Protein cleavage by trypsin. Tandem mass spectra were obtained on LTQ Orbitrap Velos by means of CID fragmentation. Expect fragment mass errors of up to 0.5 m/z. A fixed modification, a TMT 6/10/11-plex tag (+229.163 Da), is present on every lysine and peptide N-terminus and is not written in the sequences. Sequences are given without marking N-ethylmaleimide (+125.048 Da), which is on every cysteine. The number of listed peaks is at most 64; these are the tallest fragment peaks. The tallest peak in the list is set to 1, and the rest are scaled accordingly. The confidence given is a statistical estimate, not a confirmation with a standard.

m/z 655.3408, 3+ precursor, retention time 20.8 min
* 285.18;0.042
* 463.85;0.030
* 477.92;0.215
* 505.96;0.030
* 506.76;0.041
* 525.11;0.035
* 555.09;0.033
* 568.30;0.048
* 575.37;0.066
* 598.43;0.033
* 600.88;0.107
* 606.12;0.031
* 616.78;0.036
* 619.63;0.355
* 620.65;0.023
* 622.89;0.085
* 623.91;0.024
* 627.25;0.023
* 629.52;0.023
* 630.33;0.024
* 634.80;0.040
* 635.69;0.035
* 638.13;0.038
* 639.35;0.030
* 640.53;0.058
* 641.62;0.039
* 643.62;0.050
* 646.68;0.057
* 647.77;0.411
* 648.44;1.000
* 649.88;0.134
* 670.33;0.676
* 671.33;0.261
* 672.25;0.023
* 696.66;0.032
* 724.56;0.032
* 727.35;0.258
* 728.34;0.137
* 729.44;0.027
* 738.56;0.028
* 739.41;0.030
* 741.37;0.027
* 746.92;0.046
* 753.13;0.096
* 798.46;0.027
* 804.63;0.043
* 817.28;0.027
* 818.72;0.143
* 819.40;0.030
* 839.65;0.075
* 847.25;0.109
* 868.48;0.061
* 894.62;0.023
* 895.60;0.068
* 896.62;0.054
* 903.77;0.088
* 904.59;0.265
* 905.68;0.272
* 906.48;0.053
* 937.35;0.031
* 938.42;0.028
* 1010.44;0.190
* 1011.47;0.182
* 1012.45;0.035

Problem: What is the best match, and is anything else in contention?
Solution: GPNGDAGRPGEPGLMGPR
Match probability: 99%

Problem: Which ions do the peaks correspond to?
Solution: 630.33: y(6); 727.35: y(7); 1010.44: y(10); 505.96: y(10)++; 647.77: y(13)++; 670.33: b(5); 741.37: b(6); 798.46: b(7); 477.92: b(8)++; 619.63: b(11)++; 753.13: b(14)++; 818.72: b(15)++; 847.25: b(16)++; 671.33: b(5) 13C; 728.34: y(7) 13C

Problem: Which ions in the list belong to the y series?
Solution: y6, y7, y10 and y13.

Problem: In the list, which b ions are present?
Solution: b5, b6, b7, b8, b11, b14, b15 and b16.

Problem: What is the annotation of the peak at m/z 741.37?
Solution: m/z 741.37 is due to b(6), that is, the first 6 residues (GPNGDA), charge 1+.

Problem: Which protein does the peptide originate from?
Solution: Collagen alpha-2(I) chain (Col1a2, Q01149), residues 439 to 456.